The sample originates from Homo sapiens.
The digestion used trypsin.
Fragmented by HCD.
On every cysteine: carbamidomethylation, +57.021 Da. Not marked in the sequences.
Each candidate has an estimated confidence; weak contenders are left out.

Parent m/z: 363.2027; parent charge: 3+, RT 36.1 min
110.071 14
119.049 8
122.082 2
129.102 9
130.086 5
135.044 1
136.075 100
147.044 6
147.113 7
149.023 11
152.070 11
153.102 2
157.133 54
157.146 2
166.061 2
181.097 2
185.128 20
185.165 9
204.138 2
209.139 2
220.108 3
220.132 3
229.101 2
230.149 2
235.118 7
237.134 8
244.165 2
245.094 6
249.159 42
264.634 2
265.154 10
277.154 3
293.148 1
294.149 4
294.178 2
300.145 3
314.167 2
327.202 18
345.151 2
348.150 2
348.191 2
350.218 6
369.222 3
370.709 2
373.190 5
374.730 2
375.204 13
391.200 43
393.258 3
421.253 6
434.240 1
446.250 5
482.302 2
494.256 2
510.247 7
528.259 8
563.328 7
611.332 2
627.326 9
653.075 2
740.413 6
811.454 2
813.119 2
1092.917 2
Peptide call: YLAIVHPM(ox)K
Conf.: 0.99
Modified residues: oxidation on M8 | Error: -3.0 ppm | Protein match: Type-1 angiotensin II receptor (AGTR1, P30556) | Organism: Homo sapiens | Order not shown by the fragments: Y1-L2
Explained peaks:
110.071  imm H
129.102  y1-H2O
130.086  y1-NH3
136.075  imm Y
147.113  y1
157.133  int. LA-CO
185.128  int. LA
209.139  int. VH-CO
230.149  y2-CH4SO
235.118  int. HP
237.134  int. VH
245.094  int. PM(ox)
249.159  a2
264.634  y4 2+
277.154  b2
294.149  y2
314.167  y5 2+
327.202  y3-CH4SO
348.191  b3
350.218  int. IVH
370.709  y6 2+
373.190  y3-H2O
391.200  y3
421.253  int. AIVH
510.247  y4-H2O
528.259  y4
563.328  y5-CH4SO
627.326  y5
740.413  y6
811.454  y7